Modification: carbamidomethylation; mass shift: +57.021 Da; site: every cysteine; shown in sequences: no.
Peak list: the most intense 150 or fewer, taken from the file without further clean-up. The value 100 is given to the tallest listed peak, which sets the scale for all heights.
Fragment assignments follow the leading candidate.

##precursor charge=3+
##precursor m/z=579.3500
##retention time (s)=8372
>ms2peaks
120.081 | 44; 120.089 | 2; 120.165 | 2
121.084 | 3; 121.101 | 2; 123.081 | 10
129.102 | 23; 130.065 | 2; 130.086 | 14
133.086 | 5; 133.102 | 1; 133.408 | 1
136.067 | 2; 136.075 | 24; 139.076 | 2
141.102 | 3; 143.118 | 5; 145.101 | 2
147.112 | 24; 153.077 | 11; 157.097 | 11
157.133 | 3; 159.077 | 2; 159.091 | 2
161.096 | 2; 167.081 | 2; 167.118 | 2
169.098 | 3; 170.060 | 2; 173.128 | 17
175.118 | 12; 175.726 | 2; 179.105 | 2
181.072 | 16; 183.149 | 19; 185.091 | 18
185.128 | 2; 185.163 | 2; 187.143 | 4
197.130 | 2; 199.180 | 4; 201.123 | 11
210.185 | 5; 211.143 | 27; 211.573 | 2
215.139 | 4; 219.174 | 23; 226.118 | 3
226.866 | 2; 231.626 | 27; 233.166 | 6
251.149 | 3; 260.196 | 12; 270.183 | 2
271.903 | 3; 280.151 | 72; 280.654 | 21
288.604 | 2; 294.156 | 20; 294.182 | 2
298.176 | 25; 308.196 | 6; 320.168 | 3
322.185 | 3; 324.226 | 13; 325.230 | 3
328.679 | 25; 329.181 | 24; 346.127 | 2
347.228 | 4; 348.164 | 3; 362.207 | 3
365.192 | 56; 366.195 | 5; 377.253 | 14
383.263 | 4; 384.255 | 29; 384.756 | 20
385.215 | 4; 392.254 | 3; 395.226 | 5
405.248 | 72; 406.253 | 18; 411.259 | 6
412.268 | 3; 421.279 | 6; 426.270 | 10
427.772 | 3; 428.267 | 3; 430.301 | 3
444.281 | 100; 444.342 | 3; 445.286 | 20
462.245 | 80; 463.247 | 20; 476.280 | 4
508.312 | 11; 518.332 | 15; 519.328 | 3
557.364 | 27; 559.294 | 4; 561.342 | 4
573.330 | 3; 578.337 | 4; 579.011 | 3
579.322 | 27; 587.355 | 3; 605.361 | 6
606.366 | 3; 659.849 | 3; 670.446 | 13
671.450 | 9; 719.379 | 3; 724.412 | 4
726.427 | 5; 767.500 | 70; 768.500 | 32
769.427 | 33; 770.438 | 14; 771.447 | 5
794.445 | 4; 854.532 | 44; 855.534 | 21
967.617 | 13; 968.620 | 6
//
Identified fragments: 147.112 is y1 +K; 260.196 is y2 +I; 347.228 is y3 +S; 444.281 is y4 +P; 557.364 is y5 +L; 670.446 is y6 +L; 767.500 is y7 +P; 384.255 is y7++; 854.532 is y8 +S; 427.772 is y8++; 967.617 is y9 +L; 519.328 is y15+++; 181.072 is b1 +(+43.01)-H; 294.156 is b2 +L; 365.192 is b3 +A; 462.245 is b4 +P; 231.626 is b4++; 559.294 is b5 +P; 280.151 is b5++; 328.679 is b6++ +P; 769.427 is b7 +L; 129.102 is y1-H2O; 130.086 is y1-NH3; 426.270 is y4-H2O; 270.183 is y5-H2O++; 153.077 is a1; 141.102 is internal AP-CO; 157.097 is internal SP-CO; 157.133 is internal LA-CO; 167.081 is internal SP-H2O; 169.098 is internal AP; 173.128 is internal LS-CO; 183.149 is internal PL-CO; 185.091 is internal SP; 185.128 is internal LA; 201.123 is internal LS; 211.143 is internal PL; 298.176 is internal LSP; 308.196 is internal PPL; 324.226 is internal PLL; 405.248 is internal PPPL; 411.259 is internal PLLS; 421.279 is internal PPLL; 508.312 is internal PPLLS; 518.332 is internal PPPLL; 605.361 is internal PPPLLS; 280.654 is b5++ isotope; 325.230 is internal PLL isotope; 366.195 is b3 isotope; 384.756 is y7++ isotope; 406.253 is internal PPPL isotope; 445.286 is y4 isotope; 463.247 is b4 isotope; 606.366 is internal PPPLLS isotope; 671.450 is y6 isotope; 768.500 is y7 isotope; 855.534 is y8 isotope; 968.620 is y9 isotope
Sequence: (+43.01)-HLAPPPLLSPLLPSIK
Chance of being right: 0.99
Mods: carbamylation on the N-terminus
Error: -6.6 ppm
Share of listed intensity explained: 76%
Backbone bonds with an ion: 15 of 15
Source protein: Mediator of DNA damage checkpoint protein 1 (MDC1, Q14676)
Species: Homo sapiens
Measured neutral mass: 1735.028 Da

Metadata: Species sampled: Homo sapiens. Experimental condition: run type: fraction series; strain: HEK293; material: cells; dose: 1 mg peptide; fraction: 06. Cleaved with trypsin. Fragmentation was done with HCD.